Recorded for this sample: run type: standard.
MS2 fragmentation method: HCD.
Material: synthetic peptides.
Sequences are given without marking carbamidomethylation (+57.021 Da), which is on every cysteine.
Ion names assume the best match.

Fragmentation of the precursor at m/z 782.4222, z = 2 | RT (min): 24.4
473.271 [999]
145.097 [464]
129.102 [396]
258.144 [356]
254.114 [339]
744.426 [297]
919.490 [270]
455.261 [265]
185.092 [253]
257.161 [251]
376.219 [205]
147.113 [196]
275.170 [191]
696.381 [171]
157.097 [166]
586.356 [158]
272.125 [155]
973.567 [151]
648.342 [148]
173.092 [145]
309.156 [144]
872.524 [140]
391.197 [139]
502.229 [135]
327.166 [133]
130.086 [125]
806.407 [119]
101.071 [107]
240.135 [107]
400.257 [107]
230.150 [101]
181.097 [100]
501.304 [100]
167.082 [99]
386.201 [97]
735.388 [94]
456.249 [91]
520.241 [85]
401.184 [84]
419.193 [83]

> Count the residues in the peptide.
It has 15 residues.

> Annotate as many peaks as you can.
147.113 [y1 +K], 275.170 [y2 +Q], 376.219 [y3 +T], 473.271 [y4 +P], 586.356 [y5 +L], 744.426 [y7 +SA], 872.524 [y8 +K], 973.567 [y9 +T], 696.381 [y13++], 173.092 [b2 +TA], 129.102 [y1-H2O], 130.086 [y1-NH3], 257.161 [y2-H2O], 258.144 [y2-NH3], 455.261 [y4-H2O], 456.249 [y4-NH3], 145.097 [a2], 157.097 [PS-CO internal], 167.082 [PS-H2O internal], 185.092 [PS internal], 230.150 [TK internal], 254.114 [PSS-H2O internal], 272.125 [PSS internal], 309.156 [PTQ-H2O internal], 327.166 [PTQ internal], 400.257 [KSAL internal], 419.193 [PSSF internal], 520.241 [PSSFT internal], 101.071 [Q immonium]

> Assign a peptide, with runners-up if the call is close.
1. TAPSSFTKSALPTQK	0.99

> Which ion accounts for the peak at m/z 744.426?
Assignment for m/z 744.426: y7, i.e. the last 7 residues (SALPTQK), charge 1+.

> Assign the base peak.
The peak at m/z 473.271 is the ion y4, which here means the last 4 residues (PTQK), charge 1+.